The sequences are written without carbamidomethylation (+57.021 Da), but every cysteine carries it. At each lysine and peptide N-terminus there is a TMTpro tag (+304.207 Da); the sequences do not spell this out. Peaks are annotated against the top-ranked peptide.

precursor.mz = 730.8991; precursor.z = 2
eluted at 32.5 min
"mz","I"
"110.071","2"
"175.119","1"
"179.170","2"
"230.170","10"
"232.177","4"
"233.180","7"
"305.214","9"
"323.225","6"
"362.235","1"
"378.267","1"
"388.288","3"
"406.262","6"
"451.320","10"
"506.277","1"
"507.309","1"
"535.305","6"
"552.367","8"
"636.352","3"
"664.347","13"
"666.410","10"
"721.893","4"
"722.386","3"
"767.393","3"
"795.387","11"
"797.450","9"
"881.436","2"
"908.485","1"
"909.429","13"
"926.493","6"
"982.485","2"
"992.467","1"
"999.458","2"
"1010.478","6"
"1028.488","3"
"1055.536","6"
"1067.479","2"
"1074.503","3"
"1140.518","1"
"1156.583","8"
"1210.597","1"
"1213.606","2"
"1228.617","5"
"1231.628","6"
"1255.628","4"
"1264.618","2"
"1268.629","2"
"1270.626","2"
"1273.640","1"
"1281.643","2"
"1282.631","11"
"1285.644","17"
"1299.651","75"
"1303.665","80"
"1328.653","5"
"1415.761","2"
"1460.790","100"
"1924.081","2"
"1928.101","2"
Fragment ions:
1460.790,precursor
664.347,b3
909.429,b5
795.387,b4
451.320,y1
666.410,y3
305.214,cleaved tag
797.450,y4
552.367,y2
535.305,b2
1010.478,b6
926.493,y5
406.262,b1
1055.536,y6
721.893,precursor-H2O 2+
722.386,precursor-NH3 2+
636.352,a3
767.393,a4
881.436,a5
982.485,a6
378.267,a1
992.467,b6-H2O
507.309,a2
908.485,y5-H2O
Candidate sequences:
1) TEEMNTK (confidence 0.99)
Elemental formula: C49[13C]14H107N11[15N]4O21S | Monoisotopic mass: 1459.7838 Da | Precursor mass error: -0.1 ppm | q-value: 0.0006 | Protein match: PTPRF interacting protein alpha 2 (Ppfia2, A0A8I6AM56) | Location: 315-321 | Precursor neutral mass: 1459.784 Da | Order not fixed by the main ion series: none

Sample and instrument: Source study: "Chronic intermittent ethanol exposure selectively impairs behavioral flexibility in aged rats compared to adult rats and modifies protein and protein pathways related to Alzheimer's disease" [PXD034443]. The sample was obtained from Rattus norvegicus. Sample conditions: material: hippocampus; time: aged (70 weeks old at start); tmt mix: ethanol gavage and water gavage rats; fraction: 19. Digest: trypsin. The instrument used was Q Exactive HF.